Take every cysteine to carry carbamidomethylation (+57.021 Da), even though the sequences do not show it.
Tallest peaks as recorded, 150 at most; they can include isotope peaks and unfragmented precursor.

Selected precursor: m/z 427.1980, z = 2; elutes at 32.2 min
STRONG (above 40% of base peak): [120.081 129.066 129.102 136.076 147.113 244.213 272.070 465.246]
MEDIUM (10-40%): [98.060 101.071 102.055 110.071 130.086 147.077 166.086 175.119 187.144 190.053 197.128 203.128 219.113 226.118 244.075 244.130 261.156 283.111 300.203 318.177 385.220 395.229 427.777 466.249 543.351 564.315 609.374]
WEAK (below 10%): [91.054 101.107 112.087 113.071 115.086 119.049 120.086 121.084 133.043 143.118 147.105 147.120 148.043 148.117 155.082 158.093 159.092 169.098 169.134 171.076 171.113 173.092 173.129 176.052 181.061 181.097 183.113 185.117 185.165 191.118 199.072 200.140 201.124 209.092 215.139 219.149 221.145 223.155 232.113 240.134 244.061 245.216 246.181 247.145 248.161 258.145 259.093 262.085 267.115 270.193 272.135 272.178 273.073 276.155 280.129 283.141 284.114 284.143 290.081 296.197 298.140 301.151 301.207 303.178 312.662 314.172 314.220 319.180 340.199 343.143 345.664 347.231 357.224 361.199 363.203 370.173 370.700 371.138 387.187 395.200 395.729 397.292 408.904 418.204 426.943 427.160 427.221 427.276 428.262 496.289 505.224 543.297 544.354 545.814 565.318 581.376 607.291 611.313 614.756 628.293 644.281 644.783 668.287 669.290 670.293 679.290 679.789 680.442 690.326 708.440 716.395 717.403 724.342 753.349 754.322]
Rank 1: ECVFGNK
Match confidence: 99%
Also possible: none in contention
Modifications: only the fixed ones; Calculated monoisotopic mass: 852.3800 Da; Precursor mass error: +1.7 ppm; Explained intensity: 37%; Neutral mass: 852.381 Da
Peak labels:
101.11: K immonium
102.06: a1+
120.08: F immonium
121.08: F immonium 13C
129.10: y1-H2O+
130.09: y1-NH3+
133.04: C(cam) immonium
147.11: y1+
148.12: y1+ 13C
244.13: y2-NH3+
261.16: y2+
262.09: a2+
272.07: b2-H2O+
273.07: b2-H2O+ 13C
290.08: b2+
301.15: y3-NH3+
318.18: y3+
319.18: y3+ 13C
371.14: b3-H2O+
465.25: y4+
466.25: y4+ 13C
564.32: y5+
565.32: y5+ 13C
724.34: y6+

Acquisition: Origin (species): Entamoeba histolytica HM-1:IMSS. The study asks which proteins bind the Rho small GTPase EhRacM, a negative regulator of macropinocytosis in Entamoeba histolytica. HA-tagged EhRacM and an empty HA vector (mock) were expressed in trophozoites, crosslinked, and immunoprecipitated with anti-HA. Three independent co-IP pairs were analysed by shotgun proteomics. Sample details: strain: HM-1:IMSS; material: trophozoites; genotype: empty vector (pEhEx-HA mock); treatment: DSP crosslinking; medium: BIS medium; extract: anti-HA co-immunoprecipitation eluate. Cleaved with trypsin. Measurements were performed with Orbitrap Fusion Lumos as the instrument.